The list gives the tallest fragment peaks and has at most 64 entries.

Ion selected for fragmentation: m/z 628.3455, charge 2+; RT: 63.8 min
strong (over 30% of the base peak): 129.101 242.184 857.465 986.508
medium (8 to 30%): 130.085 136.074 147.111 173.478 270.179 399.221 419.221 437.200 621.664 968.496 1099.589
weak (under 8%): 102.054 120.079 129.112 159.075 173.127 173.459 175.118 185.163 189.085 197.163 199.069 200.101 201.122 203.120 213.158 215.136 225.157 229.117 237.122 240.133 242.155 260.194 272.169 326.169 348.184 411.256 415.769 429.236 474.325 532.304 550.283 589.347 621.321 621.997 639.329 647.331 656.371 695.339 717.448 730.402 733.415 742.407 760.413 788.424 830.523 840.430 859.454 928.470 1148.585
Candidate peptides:
* [Carbamidomethyl]-VIEPLDIASNK, probability 0.80
* something unlisted, probability 0.20
Peak assignments:
immonium E: 102.05
a1+: 129.10
y1-NH3+: 130.09
y1+: 147.11
internal AS: 159.08
internal LD-CO: 201.12
internal LD: 229.12
a2+: 242.18
b2+: 270.18
internal PLD: 326.17
y3+: 348.18
b3+: 399.22
y4+: 419.22
y8++: 429.24
y5+: 532.30
y6+: 647.33
y7-H2O+: 742.41
y7+: 760.41
y8+: 857.47
y9-H2O+: 968.50
y9+: 986.51
y10+: 1099.59

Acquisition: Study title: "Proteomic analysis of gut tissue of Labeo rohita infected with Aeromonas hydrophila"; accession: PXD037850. Species of origin: Labeo rohita. Digest: trypsin. MS instrument: Orbitrap Fusion | fragmentation: HCD.